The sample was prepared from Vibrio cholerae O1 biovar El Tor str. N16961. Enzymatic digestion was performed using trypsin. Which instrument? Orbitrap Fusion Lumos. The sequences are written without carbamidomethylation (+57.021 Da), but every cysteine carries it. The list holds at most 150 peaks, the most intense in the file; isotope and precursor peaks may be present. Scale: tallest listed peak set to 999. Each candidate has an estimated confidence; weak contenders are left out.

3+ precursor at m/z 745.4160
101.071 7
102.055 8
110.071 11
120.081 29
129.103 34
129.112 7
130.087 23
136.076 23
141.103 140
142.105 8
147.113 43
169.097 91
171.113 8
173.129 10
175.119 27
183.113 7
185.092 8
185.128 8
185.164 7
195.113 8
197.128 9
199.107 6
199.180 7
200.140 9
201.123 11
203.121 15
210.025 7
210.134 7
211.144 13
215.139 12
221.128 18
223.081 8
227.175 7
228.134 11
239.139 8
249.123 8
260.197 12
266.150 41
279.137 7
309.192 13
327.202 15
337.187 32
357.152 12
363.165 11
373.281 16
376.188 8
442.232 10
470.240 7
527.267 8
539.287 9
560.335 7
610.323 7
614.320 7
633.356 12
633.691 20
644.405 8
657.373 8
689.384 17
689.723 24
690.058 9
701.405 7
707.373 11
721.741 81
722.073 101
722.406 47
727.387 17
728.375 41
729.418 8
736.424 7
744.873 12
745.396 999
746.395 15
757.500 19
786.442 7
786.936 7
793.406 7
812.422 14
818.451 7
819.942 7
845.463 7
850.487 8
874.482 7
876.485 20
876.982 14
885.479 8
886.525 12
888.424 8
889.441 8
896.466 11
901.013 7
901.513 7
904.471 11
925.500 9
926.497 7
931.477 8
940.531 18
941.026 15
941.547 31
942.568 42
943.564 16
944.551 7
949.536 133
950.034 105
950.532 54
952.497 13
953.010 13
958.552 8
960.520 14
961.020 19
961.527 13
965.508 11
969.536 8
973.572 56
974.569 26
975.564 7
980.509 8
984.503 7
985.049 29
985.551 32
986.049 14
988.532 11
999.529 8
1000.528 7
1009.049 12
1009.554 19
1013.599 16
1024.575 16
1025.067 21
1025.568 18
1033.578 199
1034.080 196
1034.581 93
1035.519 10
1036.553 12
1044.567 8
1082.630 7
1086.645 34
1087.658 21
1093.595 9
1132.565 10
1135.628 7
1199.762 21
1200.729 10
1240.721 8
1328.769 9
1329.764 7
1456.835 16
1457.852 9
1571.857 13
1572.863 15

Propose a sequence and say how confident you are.
APPAPTKDQELLSEIRDLLK
Probability correct: 99%

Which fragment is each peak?
101.071 Q immonium, 102.055 E immonium, 129.103 y1-H2O, 129.112 R immonium, 130.087 y1-NH3, 141.103 a2, 142.105 a2+i, 147.113 y1, 169.097 b2, 171.113 int PT-CO, 173.129 int LS-CO, 183.113 int LS-H2O, 195.113 int PP, 199.107 int PT, 199.180 int LL-CO, 201.123 int LS, 227.175 int LL, 260.197 y2, 266.150 b3, 309.192 a4, 327.202 int PTK, 337.187 b4, 373.281 y3, 442.232 int PTKD, 610.323 int PAPTKD, 644.405 y5, 689.384 y18^3, 689.723 y18^3+i, 690.058 y18^3+2i, 721.741 y19^3, 722.073 y19^3+i, 722.406 y19^3+2i, 757.500 y6, 786.442 y13^2, 786.936 y13^2+i, 850.487 y14^2, 886.525 y7, 889.441 b9-NH3, 901.013 y15^2, 901.513 y15^2+i, 931.477 b17^2, 940.531 y16-H2O^2, 941.026 y16-H2O^2+i, 949.536 y16^2, 950.034 y16^2+i, 950.532 y16^2+2i, 973.572 y8, 974.569 y8+i, 975.564 y8+2i, 985.049 y17^2, 985.551 y17^2+i, 986.049 y17^2+2i, 1024.575 y18-H2O^2, 1025.067 y18-NH3^2, 1025.568 y18-NH3^2+i, 1033.578 y18^2, 1034.080 y18^2+i, 1034.581 y18^2+2i, 1035.519 b10, 1044.567 b19^2, 1086.645 y9, 1328.769 y11, 1329.764 y11+i, 1456.835 y12, 1571.857 y13, 1572.863 y13+i